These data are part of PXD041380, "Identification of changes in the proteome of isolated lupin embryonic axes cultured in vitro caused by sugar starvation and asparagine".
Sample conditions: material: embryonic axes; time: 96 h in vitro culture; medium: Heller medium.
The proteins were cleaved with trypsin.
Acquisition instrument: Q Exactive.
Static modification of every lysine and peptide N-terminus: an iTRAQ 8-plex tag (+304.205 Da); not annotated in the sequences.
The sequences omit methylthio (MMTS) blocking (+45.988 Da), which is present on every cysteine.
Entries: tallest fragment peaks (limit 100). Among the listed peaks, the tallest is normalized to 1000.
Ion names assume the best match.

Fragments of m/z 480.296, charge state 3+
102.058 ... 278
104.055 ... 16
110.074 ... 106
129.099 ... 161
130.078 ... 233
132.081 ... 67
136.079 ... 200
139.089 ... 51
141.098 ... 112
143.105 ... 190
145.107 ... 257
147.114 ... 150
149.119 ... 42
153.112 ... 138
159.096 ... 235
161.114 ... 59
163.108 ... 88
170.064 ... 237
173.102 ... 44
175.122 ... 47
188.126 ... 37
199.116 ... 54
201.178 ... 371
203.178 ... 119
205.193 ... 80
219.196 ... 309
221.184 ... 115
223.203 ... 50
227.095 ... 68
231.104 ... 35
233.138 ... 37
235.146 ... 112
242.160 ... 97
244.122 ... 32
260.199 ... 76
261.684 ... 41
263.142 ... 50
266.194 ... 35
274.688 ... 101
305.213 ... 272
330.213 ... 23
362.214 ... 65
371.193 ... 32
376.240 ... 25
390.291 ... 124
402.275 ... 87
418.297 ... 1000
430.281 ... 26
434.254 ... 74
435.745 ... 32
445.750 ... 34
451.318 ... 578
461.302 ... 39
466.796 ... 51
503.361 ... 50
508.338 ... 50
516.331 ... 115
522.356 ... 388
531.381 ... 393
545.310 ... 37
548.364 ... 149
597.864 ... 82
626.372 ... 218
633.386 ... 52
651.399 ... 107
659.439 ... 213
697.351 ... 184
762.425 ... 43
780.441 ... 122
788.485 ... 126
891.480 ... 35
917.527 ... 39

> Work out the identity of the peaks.
y1: 451.32
y2: 522.36
y2^2+: 261.68
y3: 651.40
y4: 780.44
b1: 418.30
b2: 531.38
b3: 659.44
b4: 788.49
b5: 917.53
y3-18: 633.39
y4-18: 762.43
y5-17: 891.48
y5-18^2+: 445.75
internal IQE: 371.19
cleaved tag: 305.21

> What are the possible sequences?
IIQEEAK
Est. probability: 0.99

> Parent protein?
Uncharacterized protein (Lalb_Chr14g0362751, A0A6A4PE98, Lupinus albus), residues 675 to 681 (other genes whose proteins hold it: 2).

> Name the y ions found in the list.
y1, y2, y3 and y4.